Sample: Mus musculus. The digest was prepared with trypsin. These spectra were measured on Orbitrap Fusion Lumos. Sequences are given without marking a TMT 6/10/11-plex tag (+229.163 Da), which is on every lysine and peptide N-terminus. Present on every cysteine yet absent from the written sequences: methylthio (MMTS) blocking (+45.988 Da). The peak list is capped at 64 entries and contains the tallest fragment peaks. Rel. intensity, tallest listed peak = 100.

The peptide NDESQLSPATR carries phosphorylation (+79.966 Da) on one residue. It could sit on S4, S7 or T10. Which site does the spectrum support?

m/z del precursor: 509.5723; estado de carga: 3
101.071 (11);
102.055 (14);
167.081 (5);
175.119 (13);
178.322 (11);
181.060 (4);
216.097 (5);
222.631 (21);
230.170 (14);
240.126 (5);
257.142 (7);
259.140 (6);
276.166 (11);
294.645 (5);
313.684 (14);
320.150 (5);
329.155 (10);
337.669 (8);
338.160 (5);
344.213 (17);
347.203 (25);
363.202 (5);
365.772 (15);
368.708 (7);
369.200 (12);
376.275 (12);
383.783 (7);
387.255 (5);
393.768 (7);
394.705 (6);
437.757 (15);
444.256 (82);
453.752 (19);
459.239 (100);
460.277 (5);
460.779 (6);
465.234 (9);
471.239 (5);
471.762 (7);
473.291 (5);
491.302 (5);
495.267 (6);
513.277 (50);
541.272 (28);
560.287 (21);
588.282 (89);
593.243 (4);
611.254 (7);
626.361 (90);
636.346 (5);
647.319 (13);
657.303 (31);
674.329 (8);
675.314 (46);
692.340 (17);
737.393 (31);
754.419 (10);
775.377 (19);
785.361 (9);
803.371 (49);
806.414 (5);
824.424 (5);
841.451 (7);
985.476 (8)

Looking at y5 at 611.254, b4 at 675.314 and b5 at 803.371, the match is with S7, not with S4. What is seen for y4++ at 222.631, y3 at 347.203 and y4 at 444.256 fits S7 and does not fit T10. The site of modification is S7; the peptide is NDESQLS(+79.97)PATR.

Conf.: firm, 99%
Identified fragments:
101.071 → Imm-Q
102.055 → Imm-E
175.119 → y1
216.097 → int. SQ
222.631 → y4++
230.170 → tag ion
257.142 → y5-H3PO4++
259.140 → y2-NH3
276.166 → y2
313.684 → y6-H3PO4++
344.213 → b1
347.203 → y3
444.256 → y4
459.239 → b2
513.277 → y5-H3PO4
560.287 → a3
588.282 → b3
593.243 → y5-H2O
611.254 → y5
626.361 → y6-H3PO4
647.319 → a4
657.303 → b4-H2O
675.314 → b4
754.419 → y7-H3PO4
775.377 → a5
785.361 → b5-H2O
803.371 → b5
841.451 → y8-H3PO4
985.476 → b7-H3PO4